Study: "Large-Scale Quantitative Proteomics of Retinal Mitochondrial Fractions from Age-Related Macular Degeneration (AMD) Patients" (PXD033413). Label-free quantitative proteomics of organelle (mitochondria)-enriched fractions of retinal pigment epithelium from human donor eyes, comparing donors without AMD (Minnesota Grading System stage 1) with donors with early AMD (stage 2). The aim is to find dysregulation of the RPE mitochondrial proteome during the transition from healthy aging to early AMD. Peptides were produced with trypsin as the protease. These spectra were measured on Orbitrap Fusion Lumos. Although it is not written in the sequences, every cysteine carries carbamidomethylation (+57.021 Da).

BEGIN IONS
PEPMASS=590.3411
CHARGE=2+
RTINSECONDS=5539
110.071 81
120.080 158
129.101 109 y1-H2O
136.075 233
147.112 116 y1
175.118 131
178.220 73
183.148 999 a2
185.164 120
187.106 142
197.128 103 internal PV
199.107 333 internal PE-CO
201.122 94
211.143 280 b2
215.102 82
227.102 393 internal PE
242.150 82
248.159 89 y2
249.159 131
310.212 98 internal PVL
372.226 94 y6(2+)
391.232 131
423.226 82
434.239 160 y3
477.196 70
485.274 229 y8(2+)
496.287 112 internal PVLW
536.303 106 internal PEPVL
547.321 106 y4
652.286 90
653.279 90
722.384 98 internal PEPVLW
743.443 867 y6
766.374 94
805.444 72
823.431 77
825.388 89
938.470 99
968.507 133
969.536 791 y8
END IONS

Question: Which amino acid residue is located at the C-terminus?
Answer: Residue: lysine (K).

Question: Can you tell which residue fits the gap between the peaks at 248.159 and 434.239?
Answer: The separation is 186.080, consistent with tryptophan (W) at residue mass 186.079.

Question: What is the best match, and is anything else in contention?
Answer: PLPEPVLWTK
Reliability: near certain

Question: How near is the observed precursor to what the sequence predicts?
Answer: By calculation the m/z is 590.3422, which means an error of -1.9 ppm.

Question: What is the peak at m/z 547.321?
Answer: At m/z 547.321 the ion is y4, which denotes the last 4 residues (LWTK), charge 1+.